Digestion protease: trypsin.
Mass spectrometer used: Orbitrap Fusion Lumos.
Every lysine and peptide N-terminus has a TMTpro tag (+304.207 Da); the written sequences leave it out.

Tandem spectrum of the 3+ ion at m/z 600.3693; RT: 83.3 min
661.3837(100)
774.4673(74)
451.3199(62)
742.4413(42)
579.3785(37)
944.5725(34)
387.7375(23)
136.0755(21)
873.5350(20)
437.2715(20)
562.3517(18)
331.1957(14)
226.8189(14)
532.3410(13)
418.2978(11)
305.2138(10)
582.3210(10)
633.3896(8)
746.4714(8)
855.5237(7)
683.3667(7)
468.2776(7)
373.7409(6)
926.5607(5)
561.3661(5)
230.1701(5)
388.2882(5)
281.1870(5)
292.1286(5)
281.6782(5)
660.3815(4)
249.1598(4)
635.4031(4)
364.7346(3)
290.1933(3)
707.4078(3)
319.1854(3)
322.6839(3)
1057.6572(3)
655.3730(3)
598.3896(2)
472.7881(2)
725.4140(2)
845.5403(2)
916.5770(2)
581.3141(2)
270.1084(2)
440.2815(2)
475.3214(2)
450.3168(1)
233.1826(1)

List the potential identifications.
  LNEIVAIYQK - high, 99%

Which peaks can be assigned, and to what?
451.32 = y1 | 579.38 = y2 | 290.19 = y2^2 | 742.44 = y3 | 855.52 = y4 | 926.56 = y5 | 418.30 = b1 | 532.34 = b2 | 661.38 = b3 | 774.47 = b4 | 873.54 = b5 | 944.57 = b6 | 1057.66 = b7 | 561.37 = y2-H2O | 562.35 = y2-NH3 | 281.68 = y2-NH3^2 | 725.41 = y3-NH3 | 633.39 = a3 | 746.47 = a4 | 845.54 = a5 | 916.58 = a6 | 292.13 = int. YQ | 136.08 = immonium Y | 305.21 = tag ion